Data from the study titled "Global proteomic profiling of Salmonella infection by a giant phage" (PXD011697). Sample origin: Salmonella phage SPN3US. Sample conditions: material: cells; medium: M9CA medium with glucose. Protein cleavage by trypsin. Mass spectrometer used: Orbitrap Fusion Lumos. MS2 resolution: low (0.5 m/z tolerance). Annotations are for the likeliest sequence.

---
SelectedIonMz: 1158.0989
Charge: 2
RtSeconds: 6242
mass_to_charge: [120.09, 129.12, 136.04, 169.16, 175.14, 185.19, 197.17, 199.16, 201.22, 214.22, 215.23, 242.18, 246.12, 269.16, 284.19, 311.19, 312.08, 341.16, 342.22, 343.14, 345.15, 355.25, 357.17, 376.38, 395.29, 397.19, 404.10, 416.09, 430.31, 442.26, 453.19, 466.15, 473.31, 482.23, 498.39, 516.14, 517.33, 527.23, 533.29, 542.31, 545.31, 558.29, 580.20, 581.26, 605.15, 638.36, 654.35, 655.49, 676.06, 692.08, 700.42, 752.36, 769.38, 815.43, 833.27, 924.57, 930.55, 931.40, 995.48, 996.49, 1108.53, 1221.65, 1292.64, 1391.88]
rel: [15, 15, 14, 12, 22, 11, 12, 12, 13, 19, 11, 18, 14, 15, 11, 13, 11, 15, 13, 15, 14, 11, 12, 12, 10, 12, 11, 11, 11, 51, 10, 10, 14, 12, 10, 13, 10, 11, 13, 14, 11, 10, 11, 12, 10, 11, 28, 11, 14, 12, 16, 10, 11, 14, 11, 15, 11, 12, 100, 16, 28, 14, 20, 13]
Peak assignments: [(175.14, "y1 +R"), (345.15, "y3 +AV"), (442.26, "y4 +P"), (654.35, "y6 +LV"), (769.38, "y7 +D"), (995.48, "y9 +PE"), (1108.53, "y10 +I"), (1221.65, "y11 +L"), (1292.64, "y12 +A"), (1391.88, "y13 +V"), (404.10, "b5"), (752.36, "y7-17"), (580.20, "a7"), (120.09, "imm(F)"), (655.49, "y6 iso1"), (996.49, "y9 iso1")]
Top candidate: MTGGGFGGC(+57.02)VVALIPEDLVPAVR (99%)
Mods: carbamidomethylation on C9
Formula: C102H167N27O30S2
Monoisotopic mass: 2314.1814 Da
Precursor error: +0.8 ppm
Explained intensity: 38%
Cleavages seen: 11 of 22
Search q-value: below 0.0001
Order taken from the database: M1-G5, F6-V10, P15-E16, L18-V19, A21-V22